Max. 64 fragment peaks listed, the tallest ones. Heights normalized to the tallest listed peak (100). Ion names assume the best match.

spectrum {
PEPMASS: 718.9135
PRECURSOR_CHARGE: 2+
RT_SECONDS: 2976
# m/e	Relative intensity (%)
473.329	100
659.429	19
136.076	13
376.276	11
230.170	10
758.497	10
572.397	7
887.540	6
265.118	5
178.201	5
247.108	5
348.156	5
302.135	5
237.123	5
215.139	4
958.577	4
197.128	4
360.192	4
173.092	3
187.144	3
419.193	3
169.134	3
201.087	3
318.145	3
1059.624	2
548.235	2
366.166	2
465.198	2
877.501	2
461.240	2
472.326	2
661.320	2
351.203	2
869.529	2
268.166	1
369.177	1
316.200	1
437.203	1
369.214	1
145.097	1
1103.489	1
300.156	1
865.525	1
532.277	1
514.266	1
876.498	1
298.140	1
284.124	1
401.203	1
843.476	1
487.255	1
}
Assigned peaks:
- y(1) +K(tmt), 376.28
- y(2) +P, 473.33
- y(3) +V, 572.40
- y(4) +S, 659.43
- y(5) +V, 758.50
- y(6) +E, 887.54
- y(7) +A, 958.58
- y(8) +T, 1059.62
- b(2) +LT, 215.14
- y(6)-H2O, 869.53
- b(2)-H2O, 197.13
- b(3)-H2O, 360.19
- b(4)-H2O, 461.24
- b(5)-H2O, 532.28
- b(6)-H2O, 661.32
- a(2), 187.14
- internal TA-CO, 145.10
- internal TA, 173.09
- internal AE, 201.09
- internal TY-CO, 237.12
- internal TY-H2O, 247.11
- internal TY, 265.12
- internal TAE-H2O, 284.12
- internal AEV, 300.16
- internal TAE, 302.14
- internal TYT-H2O, 348.16
- internal TYT, 366.17
- internal TAEV, 401.20
- internal TYTA, 437.20
- internal YTAE, 465.20
- immonium Y, 136.08
- tag ion, 230.17
Best hit: LTYTAEVSVPK(tmt) - very strong, 99%
Formula: C63[13C]4H110N13[15N]O20; Monoisotopic mass: 1435.8125 Da; Intensity explained: 87%; Cleavages seen: 9 of 10; From protein: Leukotriene A-4 hydrolase (Lta4h, P24527); Species: Mus musculus; Order not shown by the fragments: L1-T2

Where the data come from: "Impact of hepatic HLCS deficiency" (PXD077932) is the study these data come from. The specimen is from Mus musculus. Recorded for this sample: run type: fraction series; material: liver; genotype: Hlcs floxed; time: 24 h fasted; tmt mix: eGFP-injected control and iCre-injected Hlcs liver knockout; fraction: 16. Digestion protease: trypsin. How were the spectra acquired? On Orbitrap Fusion Lumos, using HCD.